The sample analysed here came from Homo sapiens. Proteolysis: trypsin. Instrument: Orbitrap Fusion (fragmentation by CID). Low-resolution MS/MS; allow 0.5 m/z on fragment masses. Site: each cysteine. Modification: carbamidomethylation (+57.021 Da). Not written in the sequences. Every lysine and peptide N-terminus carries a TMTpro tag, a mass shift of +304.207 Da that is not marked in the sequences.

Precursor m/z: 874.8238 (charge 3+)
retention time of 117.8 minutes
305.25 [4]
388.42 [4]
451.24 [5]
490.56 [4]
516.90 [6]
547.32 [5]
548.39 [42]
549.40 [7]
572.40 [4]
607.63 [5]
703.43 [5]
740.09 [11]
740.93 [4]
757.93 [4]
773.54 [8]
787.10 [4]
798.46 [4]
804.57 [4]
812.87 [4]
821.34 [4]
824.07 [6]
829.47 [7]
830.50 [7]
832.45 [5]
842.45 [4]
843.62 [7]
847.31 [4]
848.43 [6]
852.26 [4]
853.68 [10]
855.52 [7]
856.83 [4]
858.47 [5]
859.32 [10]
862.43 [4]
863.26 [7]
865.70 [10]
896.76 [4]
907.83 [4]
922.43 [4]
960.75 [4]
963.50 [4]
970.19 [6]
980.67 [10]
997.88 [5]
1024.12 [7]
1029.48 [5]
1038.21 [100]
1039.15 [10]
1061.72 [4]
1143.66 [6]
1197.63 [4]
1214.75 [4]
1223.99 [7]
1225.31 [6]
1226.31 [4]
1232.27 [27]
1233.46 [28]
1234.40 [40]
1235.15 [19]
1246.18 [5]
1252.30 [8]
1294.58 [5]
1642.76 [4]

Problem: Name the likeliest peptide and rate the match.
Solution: GQNVEMSMLNAYKPK - 99%

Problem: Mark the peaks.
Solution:
| m/z | ion |
|---|---|
| 451.24 | y1 |
| 548.39 | y2 |
| 549.40 | y2 M+1 |
| 572.40 | y4(2+) |
| 703.43 | b4 |
| 740.09 | b11(2+) |
| 787.10 | y8(2+) |
| 832.45 | b5 |
| 960.75 | y11(2+) |
| 963.50 | b6 |
| 980.67 | y3 |
| 1038.21 | b13(2+) |
| 1143.66 | y4 |
| 1214.75 | y5 |
| 1294.58 | b9 |
| 1642.76 | b12 |

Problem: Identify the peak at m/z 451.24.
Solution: m/z: 451.24 | Ion: y1 | Description: the last residue (K), charge 1+

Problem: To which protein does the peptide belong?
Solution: Inactive tyrosine-protein kinase transmembrane receptor ROR1 (ROR1, Q01973), residues 448 to 462.

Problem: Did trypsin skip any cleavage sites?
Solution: No.

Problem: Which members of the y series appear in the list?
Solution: y1, y2, y3, y4, y5, y8 and y11.